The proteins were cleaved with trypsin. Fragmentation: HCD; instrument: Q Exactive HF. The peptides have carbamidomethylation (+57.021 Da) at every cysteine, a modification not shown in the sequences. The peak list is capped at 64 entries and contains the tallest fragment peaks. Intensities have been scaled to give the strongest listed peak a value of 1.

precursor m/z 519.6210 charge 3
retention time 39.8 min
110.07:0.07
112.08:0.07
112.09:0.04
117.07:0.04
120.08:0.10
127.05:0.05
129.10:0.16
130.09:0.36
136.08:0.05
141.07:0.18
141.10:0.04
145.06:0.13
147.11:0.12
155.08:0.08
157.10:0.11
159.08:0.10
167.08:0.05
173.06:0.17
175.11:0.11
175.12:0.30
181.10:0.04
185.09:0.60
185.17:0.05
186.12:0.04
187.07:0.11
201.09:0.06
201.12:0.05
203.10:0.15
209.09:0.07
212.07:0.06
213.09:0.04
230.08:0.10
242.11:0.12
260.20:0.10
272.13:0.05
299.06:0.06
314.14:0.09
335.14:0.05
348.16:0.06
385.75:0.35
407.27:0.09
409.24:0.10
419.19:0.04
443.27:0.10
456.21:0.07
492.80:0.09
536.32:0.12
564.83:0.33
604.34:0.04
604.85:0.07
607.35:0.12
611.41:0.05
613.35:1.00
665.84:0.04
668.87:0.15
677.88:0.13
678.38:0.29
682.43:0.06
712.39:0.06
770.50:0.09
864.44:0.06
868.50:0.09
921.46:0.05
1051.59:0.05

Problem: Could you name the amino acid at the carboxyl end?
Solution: R, that is, arginine.

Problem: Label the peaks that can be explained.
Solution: 175.12 (y1); 770.50 (y7); 385.75 (y7 2+); 443.27 (y8 2+); 492.80 (y9 2+); 536.32 (y10 2+); 564.83 (y11 2+); 613.35 (y12 2+); 409.24 (y12 3+); 677.88 (y13 2+); 203.10 (b2); 611.41 (y5-NH3); 682.43 (y6-NH3); 868.50 (y8-NH3); 668.87 (y13-H2O 2+); 185.09 (b2-H2O); 314.14 (b3-H2O); 175.11 (a2); 117.07 (int(GS-CO)); 127.05 (int(GS-H2O)); 145.06 (int(GS)); 155.08 (int(PG)); 159.08 (int(DA-CO)); 187.07 (int(DA)); 242.11 (int(PGS)); 456.21 (int(PGSVD)); 112.09 (R-NH3 immonium)

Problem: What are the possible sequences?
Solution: TTEPGSVDAAALLRR
Certainty: 99%